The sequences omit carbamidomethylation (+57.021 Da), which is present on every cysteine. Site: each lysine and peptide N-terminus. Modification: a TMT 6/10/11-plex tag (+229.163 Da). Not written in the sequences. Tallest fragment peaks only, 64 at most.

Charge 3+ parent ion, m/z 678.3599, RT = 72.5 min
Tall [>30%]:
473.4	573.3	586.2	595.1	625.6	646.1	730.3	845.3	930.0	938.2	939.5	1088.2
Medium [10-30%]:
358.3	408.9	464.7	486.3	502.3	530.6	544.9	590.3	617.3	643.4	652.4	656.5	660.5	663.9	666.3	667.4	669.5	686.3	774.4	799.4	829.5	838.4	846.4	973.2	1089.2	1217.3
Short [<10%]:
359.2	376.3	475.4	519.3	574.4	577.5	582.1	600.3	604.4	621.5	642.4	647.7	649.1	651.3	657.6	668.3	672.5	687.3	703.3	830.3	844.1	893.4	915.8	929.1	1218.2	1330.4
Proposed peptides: {"QQMLDQDELLASTRR": "high, 99%"}
Calculated monoisotopic mass: 2032.0574 Da; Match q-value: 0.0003; Source protein: Kinesin heavy chain isoform 5C (KIF5C, O60282); Protein's organism: Homo sapiens; Order not shown by the fragments: S12-R14
Peak annotations: b1+ at 358.3; y7++ at 408.9; y8++ at 473.4; b2+ at 486.3; y4-NH3+ at 502.3; y4+ at 519.3; y9++ at 530.6; b7++ at 544.9; y5+ at 590.3; y10++ at 595.1; b3+ at 617.3; y11-H2O++ at 643.4; y11++ at 652.4; prec-H2O+++ at 672.5; y6-NH3+ at 686.3; y6-NH3+ iso1 at 687.3; y6+ at 703.3; b4+ at 730.3; y13++ at 774.4; y7-NH3+ at 799.4; y14-H2O++ at 829.5; y14++ at 838.4; b5+ at 845.3; b5+ iso1 at 846.4; b14++ at 930.0; b6+ at 973.2; b8+ at 1217.3; b8+ iso1 at 1218.2; b9+ at 1330.4

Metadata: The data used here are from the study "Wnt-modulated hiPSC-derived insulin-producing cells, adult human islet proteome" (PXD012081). The sample was taken from Homo sapiens. Conditions of this sample: run type: fraction series; material: hiPSC-derived pancreatic endocrine cells and adult pancreatic islets (mixed in TMT pool); extract: basic pH reversed-phase peptide fraction. enzyme=trypsin. Peptides were fragmented with CID and the spectra were recorded on Orbitrap Fusion. MS2 resolution: low (0.5 m/z tolerance).